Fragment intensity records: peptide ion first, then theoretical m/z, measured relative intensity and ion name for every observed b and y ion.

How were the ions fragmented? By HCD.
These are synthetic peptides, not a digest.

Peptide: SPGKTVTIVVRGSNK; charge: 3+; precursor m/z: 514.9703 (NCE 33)
1) 147.113   0.932 <y1>
2) 185.092   0.480 <b2>
3) 242.114   0.169 <b3>
4) 261.156   0.041 <y2>
5) 330.693   0.051 <y6++>
6) 336.190   0.078 <b7++>
7) 370.208   0.214 <b4>
8) 380.227   0.098 <y7++>
9) 405.209   0.055 <y4>
10) 436.769   0.180 <y8++>
11) 471.256   0.160 <b5>
12) 487.293   0.574 <y9++>
13) 536.827   0.338 <y10++>
14) 561.310   0.149 <y5>
15) 570.325   0.129 <b6>
16) 587.351   1.000 <y11++>
17) 641.878   0.085 <b13++>
18) 651.399   0.315 <y12++>
19) 660.379   0.462 <y6>
20) 671.372   0.436 <b7>
21) 679.909   0.969 <y13++>
22) 698.899   0.291 <b14++>
23) 728.436   0.092 <y14++>
24) 759.447   0.608 <y7>
25) 784.456   0.201 <b8>
26) 872.531   0.227 <y8>
27) 973.579   0.507 <y9>
28) 1072.647   0.083 <y10>

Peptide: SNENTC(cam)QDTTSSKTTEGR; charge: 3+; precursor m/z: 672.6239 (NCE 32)
1) 202.082   0.672 <b2>
2) 232.140   0.245 <y2>
3) 331.125   0.246 <b3>
4) 433.222   0.147 <y8++>
5) 534.270   0.284 <y10++>
6) 563.278   0.256 <y5>
7) 591.784   0.249 <y11++>
8) 655.813   0.299 <y12++>
9) 691.373   0.133 <y6>
10) 735.828   0.787 <y13++>
11) 786.352   1.000 <y14++>
12) 843.373   0.755 <y15++>
13) 865.437   0.142 <y8>
14) 907.895   0.737 <y16++>
15) 1182.560   0.204 <y11>

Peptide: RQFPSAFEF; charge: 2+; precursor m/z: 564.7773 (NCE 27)
1) 166.086   0.552 <y1>
2) 285.167   0.030 <b2>
3) 295.129   0.099 <y2>
4) 308.664   0.007 <b5++>
5) 344.182   0.026 <b6++>
6) 417.716   0.062 <b7++>
7) 432.235   0.198 <b3>
8) 442.197   0.036 <y3>
9) 482.238   0.060 <b8++>
10) 513.234   0.005 <y4>
11) 529.288   0.013 <b4>
12) 616.320   0.123 <b5>
13) 687.357   1.000 <b6>
14) 697.319   0.066 <y6>
15) 834.426   0.941 <b7>
16) 844.388   0.012 <y7>
17) 963.468   0.784 <b8>

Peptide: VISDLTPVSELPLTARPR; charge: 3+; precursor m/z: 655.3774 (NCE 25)
1) 175.119   0.002 <y1>
2) 213.160   0.174 <b2>
3) 272.172   0.002 <y2>
4) 300.192   0.020 <b3>
5) 405.751   0.003 <y7++>
6) 415.219   0.043 <b4>
7) 428.273   0.001 <y3>
8) 462.293   0.007 <y8++>
9) 499.310   0.001 <y4>
10) 526.814   0.003 <y9++>
11) 528.303   0.019 <b5>
12) 570.330   0.010 <y10++>
13) 600.358   0.001 <y5>
14) 619.864   0.007 <y11++>
15) 629.350   0.020 <b6>
16) 668.391   0.383 <y12++>
17) 718.915   0.214 <y13++>
18) 726.403   0.001 <b7>
19) 775.457   0.096 <y14++>
20) 810.494   0.006 <y7>
21) 832.970   0.089 <y15++>
22) 876.486   1.000 <y16++>
23) 923.578   0.002 <y8>
24) 933.028   0.033 <y17++>
25) 1052.621   0.001 <y9>
26) 1335.774   0.001 <y12>

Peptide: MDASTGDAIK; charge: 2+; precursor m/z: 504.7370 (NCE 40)
1) 147.113   0.426 <y1>
2) 247.075   1.000 <b2>
3) 260.197   0.280 <y2>
4) 318.112   0.170 <b3>
5) 331.234   0.358 <y3>
6) 446.261   0.108 <y4>
7) 503.282   0.275 <y5>
8) 604.330   0.311 <y6>
9) 691.362   0.376 <y7>
10) 762.399   0.406 <y8>
11) 877.426   0.346 <y9>

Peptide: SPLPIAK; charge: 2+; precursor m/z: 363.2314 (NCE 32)
1) 147.113   0.133 <y1>
2) 185.092   0.301 <b2>
3) 214.647   0.066 <y4++>
4) 218.150   0.556 <y2>
5) 271.189   0.003 <y5++>
6) 298.176   0.050 <b3>
7) 319.715   0.107 <y6++>
8) 331.234   0.102 <y3>
9) 428.287   1.000 <y4>
10) 508.313   0.002 <b5>
11) 541.371   0.215 <y5>
12) 638.424   0.045 <y6>

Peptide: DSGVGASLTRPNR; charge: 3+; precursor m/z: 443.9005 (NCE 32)
1) 175.119   0.302 <y1>
2) 203.066   0.131 <b2>
3) 260.088   0.111 <b3>
4) 322.185   0.054 <y5++>
5) 386.215   0.114 <y3>
6) 422.243   0.062 <y7++>
7) 457.762   0.094 <y8++>
8) 486.273   1.000 <y9++>
9) 535.807   0.151 <y10++>
10) 564.318   0.425 <y11++>

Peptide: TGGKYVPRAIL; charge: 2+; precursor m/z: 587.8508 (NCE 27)
1) 132.102   0.156 <y1>
2) 159.076   0.047 <b2>
3) 216.098   0.050 <b3>
4) 344.193   0.201 <b4>
5) 430.243   0.040 <b8++>
6) 465.761   0.031 <b9++>
7) 507.256   0.290 <b5>
8) 508.816   0.276 <y9++>
9) 522.303   0.348 <b10++>
10) 537.327   0.240 <y10++>
11) 569.377   0.703 <y5>
12) 606.325   0.302 <b6>
13) 668.445   0.463 <y6>
14) 831.509   1.000 <y7>
15) 959.604   0.343 <y8>

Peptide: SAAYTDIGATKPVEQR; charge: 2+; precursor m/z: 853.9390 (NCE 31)
1) 159.076   0.138 <b2>
2) 175.119   0.144 <y1>
3) 230.114   0.398 <b3>
4) 303.178   0.217 <y2>
5) 393.177   0.094 <b4>
6) 432.220   0.064 <y3>
7) 493.275   0.050 <y9++>
8) 494.225   0.040 <b5>
9) 531.289   0.034 <y4>
10) 549.817   0.185 <y10++>
11) 607.330   0.069 <y11++>
12) 609.251   0.154 <b6>
13) 628.341   0.564 <y5>
14) 657.854   0.159 <y12++>
15) 739.386   0.239 <y13++>
16) 756.436   0.123 <y6>
17) 774.904   0.170 <y14++>
18) 779.357   0.047 <b8>
19) 857.484   0.269 <y7>
20) 928.521   0.231 <y8>
21) 985.543   1.000 <y9>
22) 1098.627   0.311 <y10>
23) 1213.654   0.361 <y11>
24) 1314.701   0.319 <y12>
25) 1477.765   0.079 <y13>

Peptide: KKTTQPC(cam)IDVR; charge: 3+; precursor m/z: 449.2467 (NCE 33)
1) 129.102   0.530 <b2++>
2) 175.119   0.335 <y1>
3) 195.111   0.057 <y3++>
4) 230.150   0.029 <b4++>
5) 251.653   0.008 <y4++>
6) 257.197   0.036 <b2>
7) 274.187   1.000 <y2>
8) 294.179   0.008 <b5++>
9) 342.706   0.031 <b6++>
10) 358.245   0.008 <b3>
11) 380.195   0.235 <y6++>
12) 389.214   0.238 <y3>
13) 422.721   0.013 <b7++>
14) 459.293   0.012 <b4>
15) 502.298   0.194 <y4>
16) 587.351   0.073 <b5>
17) 609.319   0.029 <y10++>
18) 662.329   0.182 <y5>
19) 759.382   0.285 <y6>

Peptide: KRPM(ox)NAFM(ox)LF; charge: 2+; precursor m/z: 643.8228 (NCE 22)
1) 166.086   0.007 <y1>
2) 279.170   0.016 <y2>
3) 285.203   0.010 <b2>
4) 426.206   0.008 <y3>
5) 504.741   0.057 <b8++>
6) 529.292   0.019 <b4>
7) 561.283   0.111 <b9++>
8) 643.334   0.062 <b5>
9) 644.311   1.000 <y5>
10) 861.440   0.007 <b7>
11) 1002.442   0.014 <y8>
12) 1008.475   0.018 <b8>